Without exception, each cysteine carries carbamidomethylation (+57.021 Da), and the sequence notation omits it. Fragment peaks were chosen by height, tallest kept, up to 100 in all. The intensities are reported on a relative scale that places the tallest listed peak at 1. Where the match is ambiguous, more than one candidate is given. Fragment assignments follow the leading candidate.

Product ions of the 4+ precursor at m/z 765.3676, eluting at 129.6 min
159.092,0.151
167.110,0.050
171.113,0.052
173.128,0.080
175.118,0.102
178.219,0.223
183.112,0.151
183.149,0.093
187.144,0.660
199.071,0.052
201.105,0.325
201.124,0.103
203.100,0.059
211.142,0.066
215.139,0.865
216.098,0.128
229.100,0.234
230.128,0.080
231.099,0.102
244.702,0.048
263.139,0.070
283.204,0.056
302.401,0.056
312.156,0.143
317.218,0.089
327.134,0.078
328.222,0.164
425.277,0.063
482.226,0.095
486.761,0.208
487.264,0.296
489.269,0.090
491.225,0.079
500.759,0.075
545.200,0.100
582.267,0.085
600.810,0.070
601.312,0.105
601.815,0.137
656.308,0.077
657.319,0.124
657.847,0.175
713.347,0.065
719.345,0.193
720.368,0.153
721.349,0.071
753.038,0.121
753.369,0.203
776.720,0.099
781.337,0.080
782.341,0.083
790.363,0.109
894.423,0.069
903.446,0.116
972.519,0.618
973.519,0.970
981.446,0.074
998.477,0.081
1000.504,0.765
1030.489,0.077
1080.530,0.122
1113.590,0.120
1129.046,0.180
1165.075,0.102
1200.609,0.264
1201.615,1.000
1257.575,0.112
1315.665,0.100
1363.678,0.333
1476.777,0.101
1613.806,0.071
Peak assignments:
mz,ion
159.092,imm(W)
173.128,a2
175.118,y1
183.112,b2-H2O
201.124,b2
312.156,b3-H2O
500.759,y8++
545.200,internal-PTCAD
582.267,y4
753.038,y19+++
753.369,y19+++ 13C
776.720,y20+++
790.363,y6
903.446,y7
1000.504,y8
1080.530,y18++
1113.590,y9
1129.046,y19++
1363.678,y11
1476.777,y12
1613.806,y13
Shortlist:
- VTESQWAPTCADVHISYLPLAHMFER, probability 98%
Modifications: only the fixed ones; Formula: C137H204N36O40S2; Backbone bonds with an ion: 13 of 25; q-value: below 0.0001; Protein: Isoform 2 of Long-chain-fatty-acid--CoA ligase 6 (ACSL6, Q9UKU0-2); Species: Homo sapiens; Precursor neutral mass: 3057.441 Da
Probable co-eluting peptide: TLLPMPGVMVGDIGK [z=2] - b2 215.139, y3 317.218, b3 328.222, b4 425.277, y5 489.269, y10 972.519, y12 1200.609

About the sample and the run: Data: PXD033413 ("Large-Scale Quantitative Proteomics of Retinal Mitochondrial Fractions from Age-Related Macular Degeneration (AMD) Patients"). The material is from Homo sapiens. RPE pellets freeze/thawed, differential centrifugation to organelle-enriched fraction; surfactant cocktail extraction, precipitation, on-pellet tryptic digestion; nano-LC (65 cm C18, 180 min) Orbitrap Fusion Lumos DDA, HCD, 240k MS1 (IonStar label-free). The protease here was trypsin. Instrument used: Orbitrap Fusion Lumos.